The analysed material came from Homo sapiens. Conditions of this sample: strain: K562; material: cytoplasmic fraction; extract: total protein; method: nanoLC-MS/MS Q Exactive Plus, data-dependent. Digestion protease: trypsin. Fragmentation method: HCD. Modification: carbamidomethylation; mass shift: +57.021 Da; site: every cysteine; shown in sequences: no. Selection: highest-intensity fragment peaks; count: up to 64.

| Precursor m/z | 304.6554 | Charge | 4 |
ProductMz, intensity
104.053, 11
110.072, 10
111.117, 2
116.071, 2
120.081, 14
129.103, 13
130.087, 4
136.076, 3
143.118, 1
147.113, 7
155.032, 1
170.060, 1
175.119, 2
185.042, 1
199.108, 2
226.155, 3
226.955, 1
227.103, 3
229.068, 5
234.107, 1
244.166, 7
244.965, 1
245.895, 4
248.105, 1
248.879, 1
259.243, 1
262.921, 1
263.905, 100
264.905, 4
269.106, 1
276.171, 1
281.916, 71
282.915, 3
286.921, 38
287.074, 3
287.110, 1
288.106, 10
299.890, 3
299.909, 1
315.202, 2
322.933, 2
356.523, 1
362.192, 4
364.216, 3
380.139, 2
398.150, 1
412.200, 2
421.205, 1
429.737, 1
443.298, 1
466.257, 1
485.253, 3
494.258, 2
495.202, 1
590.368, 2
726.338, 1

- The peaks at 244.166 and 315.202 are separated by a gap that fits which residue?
  The match is alanine (A): gap 71.036, residue mass 71.037.

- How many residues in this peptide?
  Peptide length = 10 residues.

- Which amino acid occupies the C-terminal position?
  K, lysine.

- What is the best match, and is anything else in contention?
  MPEMHFKAPK 0.99

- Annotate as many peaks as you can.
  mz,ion
147.11,y1+
244.17,y2+
315.20,y3+
443.30,y4+
590.37,y5+
364.22,y6++
429.74,y7++
494.26,y8++
362.19,y9+++
129.10,y1-H2O+
130.09,y1-NH3+
226.16,y2-H2O+
485.25,y8-H2O++
104.05,M immonium
110.07,H immonium
120.08,F immonium

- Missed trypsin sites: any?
  The count is 1, after K7.

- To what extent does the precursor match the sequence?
  The mass error is -1.3 ppm, as the calculated m/z is 304.6558.

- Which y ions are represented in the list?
  y1, y2, y3, y4, y5, y6, y7, y8 and y9.

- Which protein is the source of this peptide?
  Neuroblast differentiation-associated protein AHNAK (AHNAK, Q09666), residues 1313 to 1322.